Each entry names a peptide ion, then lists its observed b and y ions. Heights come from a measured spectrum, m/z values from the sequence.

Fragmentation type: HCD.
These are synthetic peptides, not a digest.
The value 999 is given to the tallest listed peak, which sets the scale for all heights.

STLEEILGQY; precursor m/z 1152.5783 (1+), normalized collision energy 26
302.171 20 (b3+)
310.140 50 (y2+)
367.161 50 (y3+)
431.214 120 (b4+)
480.245 130 (y4+)
560.256 669 (b5+)
593.329 150 (y5+)
673.340 999 (b6+)
722.372 60 (y6+)
786.424 400 (b7+)
843.446 180 (b8+)
851.415 20 (y7+)
964.499 10 (y8+)
971.504 180 (b9+)

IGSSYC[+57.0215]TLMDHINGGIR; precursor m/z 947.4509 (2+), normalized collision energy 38
171.113 200 (b2+)
175.119 240 (y1+)
258.145 120 (b3+)
402.246 220 (y4+)
516.289 370 (y5+)
563.295 30 (y10++)
629.373 220 (y6+)
766.432 999 (y7+)
881.459 360 (y8+)
1012.499 420 (y9+)
1125.583 280 (y10+)
1226.631 280 (y11+)
1386.662 160 (y12+)

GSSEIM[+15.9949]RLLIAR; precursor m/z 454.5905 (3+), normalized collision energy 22
145.061 110 (b2+)
246.156 30 (y2+)
359.240 170 (y3+)
361.135 20 (b4+)
371.258 50 (y6++)
389.182 20 (b7++)
444.776 150 (y7++)
472.324 110 (y4+)
501.318 380 (y8++)
502.266 20 (b9++)
565.839 300 (y9++)
609.355 999 (y10++)

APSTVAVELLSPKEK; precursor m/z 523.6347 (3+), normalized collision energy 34
147.113 110 (y1+)
169.097 999 (b2+)
251.155 50 (y4++)
256.129 50 (b3+)
276.155 120 (y2+)
294.671 100 (y5++)
351.213 50 (y6++)
404.250 120 (y3+)
407.755 50 (y7++)
456.245 270 (b5+)
472.277 70 (y8++)
501.303 819 (y4+)
521.811 60 (y9++)
527.282 160 (b6+)
557.329 130 (y10++)
588.335 999 (y5+)
606.864 100 (y11++)
626.351 110 (b7+)
657.387 50 (y12++)
700.903 190 (y13++)
701.419 789 (y6+)
749.430 50 (y14++)
755.393 190 (b8+)
814.503 380 (y7+)
868.477 60 (b9+)
943.546 470 (y8+)
1042.614 210 (y9+)
1113.651 230 (y10+)
1212.720 40 (y11+)